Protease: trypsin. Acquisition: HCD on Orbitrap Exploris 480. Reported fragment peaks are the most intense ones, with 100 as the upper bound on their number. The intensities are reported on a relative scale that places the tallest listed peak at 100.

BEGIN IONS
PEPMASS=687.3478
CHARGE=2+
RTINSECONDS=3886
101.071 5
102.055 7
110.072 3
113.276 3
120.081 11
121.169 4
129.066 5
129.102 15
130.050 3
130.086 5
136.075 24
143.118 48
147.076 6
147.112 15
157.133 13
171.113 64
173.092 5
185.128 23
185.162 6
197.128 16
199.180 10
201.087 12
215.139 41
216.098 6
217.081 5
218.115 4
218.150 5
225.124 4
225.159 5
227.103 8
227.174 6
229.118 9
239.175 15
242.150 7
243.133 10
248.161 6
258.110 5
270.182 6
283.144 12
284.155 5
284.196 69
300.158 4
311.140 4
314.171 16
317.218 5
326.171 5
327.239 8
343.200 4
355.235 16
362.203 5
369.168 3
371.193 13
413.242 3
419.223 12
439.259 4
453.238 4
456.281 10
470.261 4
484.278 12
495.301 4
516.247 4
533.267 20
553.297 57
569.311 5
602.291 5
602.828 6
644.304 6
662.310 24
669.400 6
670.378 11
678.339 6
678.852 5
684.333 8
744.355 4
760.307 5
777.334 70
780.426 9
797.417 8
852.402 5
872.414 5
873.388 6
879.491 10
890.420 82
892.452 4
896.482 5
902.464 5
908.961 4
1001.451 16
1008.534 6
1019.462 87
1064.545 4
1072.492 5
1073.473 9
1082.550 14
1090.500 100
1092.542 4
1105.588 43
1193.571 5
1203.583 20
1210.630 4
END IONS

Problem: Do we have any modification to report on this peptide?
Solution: No, there is none to report.

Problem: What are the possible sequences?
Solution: GLLAELDENGNTK
Estimated probability: 0.99

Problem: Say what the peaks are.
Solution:
- 102.06: E immonium
- 129.10: y1-H2O
- 130.09: y1-NH3
- 143.12: a2
- 147.11: y1
- 157.13: internal LA-CO
- 171.11: b2
- 173.09: internal AE-CO
- 185.13: internal LA
- 199.18: internal LL-CO
- 201.09: internal AE
- 215.14: internal EL-CO
- 216.10: internal NT
- 225.12: internal EL-H2O
- 227.17: internal LL
- 229.12: internal LD
- 243.13: internal EL
- 248.16: y2
- 284.20: b3
- 314.17: internal LAE
- 327.24: a4
- 355.24: b4
- 362.20: y3
- 419.22: y4
- 456.28: a5
- 484.28: b5
- 533.27: y5
- 602.29: y11^2+
- 644.30: y6-H2O
- 662.31: y6
- 678.34: prec-H2O^2+
- 760.31: y7-NH3
- 777.33: y7
- 872.41: y8-H2O
- 873.39: y8-NH3
- 890.42: y8
- 1001.45: y9-H2O
- 1019.46: y9
- 1072.49: y10-H2O
- 1073.47: y10-NH3
- 1090.50: y10
- 1203.58: y11

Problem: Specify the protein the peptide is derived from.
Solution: Trigger factor (tig, A0A414ZV32, Bacteroides intestinalis), residues 170 to 182; number of other genes with the same peptide: 1.

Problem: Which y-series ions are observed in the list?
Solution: y1, y2, y3, y4, y5, y6, y7, y8, y9, y10 and y11.

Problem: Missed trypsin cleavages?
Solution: No missed cleavages.

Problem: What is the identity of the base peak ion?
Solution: m/z 1090.500 is assigned as y10, that is, the last 10 residues (AELDENGNTK), charge 1+.